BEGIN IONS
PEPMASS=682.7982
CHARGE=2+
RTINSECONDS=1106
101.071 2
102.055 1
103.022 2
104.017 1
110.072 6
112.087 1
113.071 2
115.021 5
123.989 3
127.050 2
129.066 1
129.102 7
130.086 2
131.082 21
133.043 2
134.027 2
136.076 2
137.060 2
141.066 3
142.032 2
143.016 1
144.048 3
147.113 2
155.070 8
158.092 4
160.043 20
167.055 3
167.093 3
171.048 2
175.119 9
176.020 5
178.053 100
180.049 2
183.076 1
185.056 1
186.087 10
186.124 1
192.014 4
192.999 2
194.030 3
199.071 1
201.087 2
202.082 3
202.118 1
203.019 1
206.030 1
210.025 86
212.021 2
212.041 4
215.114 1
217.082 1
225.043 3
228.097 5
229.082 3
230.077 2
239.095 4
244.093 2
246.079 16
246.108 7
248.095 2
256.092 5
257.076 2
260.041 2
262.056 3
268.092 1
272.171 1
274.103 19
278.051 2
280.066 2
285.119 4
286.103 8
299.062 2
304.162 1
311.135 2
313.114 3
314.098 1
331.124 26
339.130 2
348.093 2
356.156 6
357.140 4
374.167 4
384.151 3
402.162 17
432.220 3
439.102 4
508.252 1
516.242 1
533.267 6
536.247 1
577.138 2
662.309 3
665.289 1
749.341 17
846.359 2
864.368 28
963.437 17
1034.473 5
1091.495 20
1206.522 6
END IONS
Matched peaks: 102.055: Imm-E, 112.087: Imm-R-NH3, 131.082: a1, 158.092: y1-NH3, 175.119: y1, 244.093: int DGA, 246.108: a2, 256.092: b2-H2O, 274.103: b2, 304.162: y2, 313.114: b3-H2O, 331.124: b3, 374.167: a4, 384.151: b4-H2O, 402.162: b4, 432.220: y4, 516.242: y5-NH3, 533.267: y5, 662.309: y6, 749.341: y7, 846.359: y8-H2O, 864.368: y8, 963.437: y9, 1034.473: y10, 1091.495: y11, 1206.522: y12
Interpretation: (cam)-TDGAVDSETGAER
Match confidence: fairly high, 85%
Alternative assignments: none found
Mods: carbamidomethylation on the N-terminus
Molecular formula: C52H85N17O26
Calculated monoisotopic mass: 1363.5852 Da
Precursor mass error: -2.4 ppm
Bond coverage: 11 of 12
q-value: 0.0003
Order taken from the database: G10-A11

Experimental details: Species of origin: Macrostomum lignano. Experimental condition: strain: DV1; material: adhesive footprints. The protease here was trypsin. The instrument was Q Exactive, and the fragmentation method was HCD.